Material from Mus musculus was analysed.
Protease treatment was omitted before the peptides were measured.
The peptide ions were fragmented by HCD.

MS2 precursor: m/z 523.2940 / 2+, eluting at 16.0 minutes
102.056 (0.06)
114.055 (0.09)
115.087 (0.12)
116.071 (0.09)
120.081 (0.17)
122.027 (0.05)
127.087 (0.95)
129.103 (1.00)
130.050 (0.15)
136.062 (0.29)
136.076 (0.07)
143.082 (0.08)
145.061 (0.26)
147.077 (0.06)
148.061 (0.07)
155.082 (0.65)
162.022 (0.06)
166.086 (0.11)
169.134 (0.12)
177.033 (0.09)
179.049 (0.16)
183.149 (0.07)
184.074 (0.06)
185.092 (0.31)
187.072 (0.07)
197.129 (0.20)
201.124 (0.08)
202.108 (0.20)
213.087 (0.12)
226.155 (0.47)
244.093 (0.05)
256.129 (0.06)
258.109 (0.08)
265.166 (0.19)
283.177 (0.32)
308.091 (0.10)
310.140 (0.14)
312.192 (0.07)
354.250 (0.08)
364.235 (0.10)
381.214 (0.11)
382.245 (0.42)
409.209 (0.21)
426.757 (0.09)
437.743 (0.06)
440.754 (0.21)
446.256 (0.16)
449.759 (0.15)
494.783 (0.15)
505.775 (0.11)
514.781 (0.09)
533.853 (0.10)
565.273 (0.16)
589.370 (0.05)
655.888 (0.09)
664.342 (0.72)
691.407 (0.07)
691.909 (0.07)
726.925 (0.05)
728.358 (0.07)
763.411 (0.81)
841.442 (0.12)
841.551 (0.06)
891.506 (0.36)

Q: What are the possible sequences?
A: GPKVVRNEF (99%)

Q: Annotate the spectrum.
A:
  102.056 imm(E)
  120.081 imm(F)
  127.087 a2
  155.082 b2
  166.086 y1
  226.155 int PK
  244.093 int NE
  265.166 b3-18
  283.177 b3
  354.250 a4
  364.235 b4-18
  382.245 b4
  437.743 y7-17^2+
  440.754 b8^2+
  446.256 y7^2+
  494.783 y8^2+
  514.781 p-17^2+
  565.273 y4
  664.342 y5
  763.411 y6
  891.506 y7